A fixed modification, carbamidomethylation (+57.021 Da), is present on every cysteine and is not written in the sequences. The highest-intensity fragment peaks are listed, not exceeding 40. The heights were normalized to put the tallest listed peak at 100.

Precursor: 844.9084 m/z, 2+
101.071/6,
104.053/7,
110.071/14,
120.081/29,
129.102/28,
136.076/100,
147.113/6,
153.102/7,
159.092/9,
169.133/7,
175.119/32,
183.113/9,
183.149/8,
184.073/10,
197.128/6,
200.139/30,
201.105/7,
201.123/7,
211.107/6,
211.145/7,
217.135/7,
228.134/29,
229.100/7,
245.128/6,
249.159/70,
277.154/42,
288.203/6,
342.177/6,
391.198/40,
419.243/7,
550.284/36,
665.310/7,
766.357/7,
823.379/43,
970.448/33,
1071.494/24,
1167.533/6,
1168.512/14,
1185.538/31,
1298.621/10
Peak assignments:
* 175.119 = y1 +R
* 288.203 = y2 +L
* 419.243 = y3 +M
* 550.284 = y4 +M
* 665.310 = y5 +D
* 766.357 = y6 +T
* 823.379 = y7 +G
* 970.448 = y8 +F
* 1071.494 = y9 +T
* 1185.538 = y10 +N
* 1298.621 = y11 +L
* 277.154 = b2 +YL
* 391.198 = b3 +N
* 1167.533 = y10-H2O
* 1168.512 = y10-NH3
* 249.159 = a2
* 200.139 = internal-LN-CO
* 228.134 = internal-LN
* 342.177 = internal-NLN
* 104.053 = M immonium
* 120.081 = F immonium
* 136.076 = Y immonium
ID: YLNLNTFGTDMMLR [very strong, 99%]
PTMs: none | Calculated monoisotopic mass: 1687.8062 Da | Precursor mass error: -2.3 ppm | Bonds covered: 12 of 13 | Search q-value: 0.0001 | From protein: MRS7 family protein (NCU03217, Q7SGV2) | Residues: 327-340 | Order taken from the database: Y1-L2

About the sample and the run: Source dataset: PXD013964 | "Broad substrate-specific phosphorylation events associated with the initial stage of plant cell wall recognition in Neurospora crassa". The analysed material came from Neurospora crassa. Sample conditions: strain: FGSC 2489; genotype: wild type; medium: Vogel's salts, pre-grown on 2% sucrose; treatment: glucomannodextrins; dose: 2 mM; time: 2 minute. Cleavage enzyme: trypsin. Instrument = Q Exactive.